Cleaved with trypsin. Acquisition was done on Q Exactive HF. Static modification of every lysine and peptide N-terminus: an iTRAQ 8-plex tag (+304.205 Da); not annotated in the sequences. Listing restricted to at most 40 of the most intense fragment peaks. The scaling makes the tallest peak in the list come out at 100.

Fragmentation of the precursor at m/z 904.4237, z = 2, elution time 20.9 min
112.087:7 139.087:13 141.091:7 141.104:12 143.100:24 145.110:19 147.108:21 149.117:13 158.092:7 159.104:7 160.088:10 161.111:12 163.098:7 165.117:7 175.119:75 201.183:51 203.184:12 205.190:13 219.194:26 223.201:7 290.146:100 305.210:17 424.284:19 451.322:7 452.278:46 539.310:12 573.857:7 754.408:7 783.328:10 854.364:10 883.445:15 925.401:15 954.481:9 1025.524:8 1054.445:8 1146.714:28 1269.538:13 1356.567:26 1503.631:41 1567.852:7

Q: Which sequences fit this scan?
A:
1. FSSQEAASSFGDDR 99%

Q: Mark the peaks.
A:
mz,ion
175.119,y1
290.146,y2
783.328,y7
854.364,y8
925.401,y9
1054.445,y10
1269.538,y12
1356.567,y13
452.278,b1
539.310,b2
754.408,b4
883.445,b5
954.481,b6
1025.524,b7
158.092,y1-NH3
424.284,a1
112.087,immonium R-NH3
305.210,tag ion

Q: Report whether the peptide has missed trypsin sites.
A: None were missed.

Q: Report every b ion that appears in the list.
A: b1, b2, b4, b5, b6 and b7.

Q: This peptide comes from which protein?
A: Propionyl-CoA carboxylase alpha chain, mitochondrial (A0A3Q1ECV9), residues 160 to 173.

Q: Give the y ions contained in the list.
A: y1, y2, y7, y8, y9, y10, y12 and y13.